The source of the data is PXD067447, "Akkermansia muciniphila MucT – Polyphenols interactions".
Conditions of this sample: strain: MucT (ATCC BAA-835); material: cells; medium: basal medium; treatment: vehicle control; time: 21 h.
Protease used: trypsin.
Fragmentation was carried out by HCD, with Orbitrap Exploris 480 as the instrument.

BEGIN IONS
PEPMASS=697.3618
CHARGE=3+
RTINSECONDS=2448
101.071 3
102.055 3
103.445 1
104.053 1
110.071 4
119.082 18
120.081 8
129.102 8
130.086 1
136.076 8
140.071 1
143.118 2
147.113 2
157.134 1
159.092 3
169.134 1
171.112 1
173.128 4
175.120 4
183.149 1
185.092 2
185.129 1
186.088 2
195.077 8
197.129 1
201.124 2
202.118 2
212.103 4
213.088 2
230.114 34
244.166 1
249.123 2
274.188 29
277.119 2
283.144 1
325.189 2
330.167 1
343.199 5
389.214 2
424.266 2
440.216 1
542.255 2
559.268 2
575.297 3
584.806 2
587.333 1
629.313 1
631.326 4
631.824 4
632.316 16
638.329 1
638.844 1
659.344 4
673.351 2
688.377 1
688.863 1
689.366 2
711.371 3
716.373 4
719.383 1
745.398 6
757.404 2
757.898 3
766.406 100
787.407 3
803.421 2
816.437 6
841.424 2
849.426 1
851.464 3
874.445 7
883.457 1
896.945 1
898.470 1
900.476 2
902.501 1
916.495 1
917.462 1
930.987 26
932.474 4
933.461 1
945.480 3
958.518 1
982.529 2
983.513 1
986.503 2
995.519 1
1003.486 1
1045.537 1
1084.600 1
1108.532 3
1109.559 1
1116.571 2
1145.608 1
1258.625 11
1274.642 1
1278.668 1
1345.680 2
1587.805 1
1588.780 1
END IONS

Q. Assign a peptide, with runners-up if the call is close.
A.
#1 TQLTDPRAVYEALGWDVR - 99%

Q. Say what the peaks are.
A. [(766.406, "y_13++"), (230.114, "b_2"), (274.188, "y_2"), (930.987, "y_16++"), (632.316, "y_5"), (136.076, "Imm-Y"), (874.445, "y_15++"), (816.437, "y_7"), (745.398, "y_6"), (343.199, "b_3"), (631.824, "y_11-NH3++ M+1"), (716.373, "int(PRAVYE)"), (212.103, "b_2-H2O"), (631.326, "y_11-NH3++"), (175.120, "y_1"), (945.480, "y_8"), (757.898, "y_13-NH3++"), (575.297, "y_4"), (101.071, "Imm-Q"), (1108.532, "y_9"), (102.055, "Imm-E"), (159.092, "Imm-W"), (202.118, "a_2"), (559.268, "b_5"), (757.404, "y_13-H2O++"), (986.503, "y_17-NH3++"), (213.088, "b_2-NH3"), (542.255, "b_5-NH3"), (389.214, "y_3"), (982.529, "b_9"), (424.266, "int(PRAV)"), (673.351, "b_12++"), (325.189, "b_3-H2O"), (1345.680, "b_12"), (143.118, "int(AV-CO)"), (1278.668, "y_11"), (1045.537, "parent++"), (157.134, "int(AL-CO)"), (883.457, "b_8"), (587.333, "int(PRAVY)"), (171.112, "int(AV)"), (1145.608, "b_10"), (629.313, "b_11-NH3++"), (185.129, "int(AL)"), (1274.642, "b_11"), (330.167, "int(LTD)")]